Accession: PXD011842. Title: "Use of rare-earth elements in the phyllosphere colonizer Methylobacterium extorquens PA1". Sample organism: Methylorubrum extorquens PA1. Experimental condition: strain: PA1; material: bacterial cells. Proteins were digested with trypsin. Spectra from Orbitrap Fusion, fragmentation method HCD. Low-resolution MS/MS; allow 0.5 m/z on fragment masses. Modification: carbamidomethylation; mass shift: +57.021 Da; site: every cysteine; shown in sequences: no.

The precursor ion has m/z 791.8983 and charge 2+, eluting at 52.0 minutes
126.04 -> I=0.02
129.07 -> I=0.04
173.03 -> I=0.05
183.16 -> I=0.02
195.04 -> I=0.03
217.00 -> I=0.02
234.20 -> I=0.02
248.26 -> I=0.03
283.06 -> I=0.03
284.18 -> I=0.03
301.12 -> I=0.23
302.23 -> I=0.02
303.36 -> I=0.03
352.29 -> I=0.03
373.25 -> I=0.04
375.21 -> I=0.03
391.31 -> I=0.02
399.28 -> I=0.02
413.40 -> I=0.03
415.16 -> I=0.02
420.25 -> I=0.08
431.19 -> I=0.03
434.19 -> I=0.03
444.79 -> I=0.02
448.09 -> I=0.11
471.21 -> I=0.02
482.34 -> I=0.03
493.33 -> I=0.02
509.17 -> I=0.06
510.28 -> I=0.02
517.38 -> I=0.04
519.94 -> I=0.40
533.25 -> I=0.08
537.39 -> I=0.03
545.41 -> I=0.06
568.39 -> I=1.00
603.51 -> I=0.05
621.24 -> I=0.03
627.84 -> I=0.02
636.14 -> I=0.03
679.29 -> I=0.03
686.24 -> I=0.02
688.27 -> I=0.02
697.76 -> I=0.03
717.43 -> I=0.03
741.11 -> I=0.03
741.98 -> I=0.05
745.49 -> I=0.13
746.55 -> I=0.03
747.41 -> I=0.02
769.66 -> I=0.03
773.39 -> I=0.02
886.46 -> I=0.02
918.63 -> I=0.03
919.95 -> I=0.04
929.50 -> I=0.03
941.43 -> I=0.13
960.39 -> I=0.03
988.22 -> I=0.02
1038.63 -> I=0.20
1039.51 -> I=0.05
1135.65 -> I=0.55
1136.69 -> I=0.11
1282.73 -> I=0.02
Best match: TAQFPPPVPDTEQR (99%)
Modified residues: none
Elemental formula: C70H107N19O23
Calculated mass: 1581.7787 Da
Mass error: +2.1 ppm
Share of listed intensity explained: 74%
Bonds covered: 8 of 13
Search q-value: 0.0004
Residues whose order the peaks leave open: T1-A2, P7-V8, P9-D10, T11-E12, Q13-R14
Fragment matches:
568.39	y10^2+
1135.65	y10
519.94	y9^2+
301.12	b3
1038.63	y9
745.49	y6
941.43	y8
1136.69	y10 iso1
448.09	b4
533.25	y4
420.25	a4
545.41	b5
1039.51	y9 iso1
173.03	b2
517.38	a5
431.19	b4-NH3
303.36	y2
284.18	b3-NH3
283.06	b3-H2O
918.63	b9-NH3
746.55	y6 iso1
1282.73	y11
415.16	y3-NH3